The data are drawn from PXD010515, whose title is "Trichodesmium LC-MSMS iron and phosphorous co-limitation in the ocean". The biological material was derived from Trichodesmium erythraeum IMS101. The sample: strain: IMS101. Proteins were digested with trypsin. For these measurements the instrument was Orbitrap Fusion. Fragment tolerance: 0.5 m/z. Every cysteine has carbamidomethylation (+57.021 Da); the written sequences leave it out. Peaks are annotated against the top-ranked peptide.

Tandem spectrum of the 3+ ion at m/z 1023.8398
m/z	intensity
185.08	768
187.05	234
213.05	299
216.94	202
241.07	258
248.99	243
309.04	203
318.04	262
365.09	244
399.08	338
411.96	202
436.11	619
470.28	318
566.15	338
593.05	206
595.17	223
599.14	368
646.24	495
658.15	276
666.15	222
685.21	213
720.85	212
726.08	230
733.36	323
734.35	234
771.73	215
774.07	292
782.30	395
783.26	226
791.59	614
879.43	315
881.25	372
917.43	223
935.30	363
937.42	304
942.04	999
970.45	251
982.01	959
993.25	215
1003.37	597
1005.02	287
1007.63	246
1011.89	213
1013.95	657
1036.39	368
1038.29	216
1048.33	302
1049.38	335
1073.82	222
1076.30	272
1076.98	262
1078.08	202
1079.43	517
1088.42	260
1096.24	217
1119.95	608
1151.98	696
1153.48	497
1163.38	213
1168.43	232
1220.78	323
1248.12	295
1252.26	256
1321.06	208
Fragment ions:
185.08 → a2
213.05 → b2
318.04 → y3-17
436.11 → y4
599.14 → y16^3
646.24 → y6
733.36 → y7
881.25 → y24^3
917.43 → y9-18
935.30 → y9
1011.89 → y18^2 or b18^2
1048.33 → y10
1076.30 → y19^2
1119.95 → y20^2
1163.38 → y11
1252.26 → b23-18^2
1321.06 → y24^2
Suggested sequence: IVSETTSISEVENM(ox)EKLDLSDSPITSTK
Assignment confidence: 0.90
PTMs: oxidation on M14; Molecular formula: C128H217N31O53S; Mass error: +0.6 ppm; Share of listed intensity explained: 28%; Cleavages seen: 11 of 27; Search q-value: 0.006; Organism: Trichodesmium erythraeum